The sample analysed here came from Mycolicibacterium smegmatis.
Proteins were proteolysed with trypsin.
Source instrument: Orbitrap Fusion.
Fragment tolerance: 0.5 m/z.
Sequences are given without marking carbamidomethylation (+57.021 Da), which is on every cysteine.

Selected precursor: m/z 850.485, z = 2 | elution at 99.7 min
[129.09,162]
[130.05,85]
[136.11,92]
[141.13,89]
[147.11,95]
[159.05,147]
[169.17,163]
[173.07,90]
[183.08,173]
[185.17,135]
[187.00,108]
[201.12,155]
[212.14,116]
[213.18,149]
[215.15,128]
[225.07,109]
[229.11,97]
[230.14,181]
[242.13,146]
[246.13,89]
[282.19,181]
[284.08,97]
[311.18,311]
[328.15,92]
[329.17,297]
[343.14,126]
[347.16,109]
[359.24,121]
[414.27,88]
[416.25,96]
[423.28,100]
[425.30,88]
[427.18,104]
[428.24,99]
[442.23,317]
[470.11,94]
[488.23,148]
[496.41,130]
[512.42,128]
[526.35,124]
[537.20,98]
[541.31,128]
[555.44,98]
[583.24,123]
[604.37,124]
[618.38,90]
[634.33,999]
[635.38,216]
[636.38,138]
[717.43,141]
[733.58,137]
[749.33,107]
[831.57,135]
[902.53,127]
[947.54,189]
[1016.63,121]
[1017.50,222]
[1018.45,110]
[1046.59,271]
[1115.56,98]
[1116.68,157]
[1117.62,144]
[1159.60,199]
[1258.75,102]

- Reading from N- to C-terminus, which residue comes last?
  It is lysine (K).

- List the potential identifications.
  VTQLVLVDVVPNFEK
Estimated confidence: very strong

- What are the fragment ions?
  y5 (634.33); b4 (442.23); b3-H2O (311.18); b3 (329.17); y9 (1046.59); y5 13C (635.38); y10 (1159.60); y8 (947.54); b2-H2O (183.08); y1-H2O (129.09); b2 (201.12); b5 (541.31); y11 (1258.75); y3 (423.28); y4 (537.20); y1 (147.11); a2 (173.07); a4 (414.27); b4-NH3 (425.30)

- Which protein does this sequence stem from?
  Hydrolase, alpha/beta fold family protein (MSMEG_5209, A0R2R7), residues 129 to 143.

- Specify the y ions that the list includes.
  y1, y3, y4, y5, y8, y9, y10 and y11.

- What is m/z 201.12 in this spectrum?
  The peak at m/z 201.12 belongs to b2, i.e. the first 2 residues (VT), charge 1+.

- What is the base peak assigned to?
  Assignment for m/z 634.33: y5, i.e. the last 5 residues (PNFEK), charge 1+.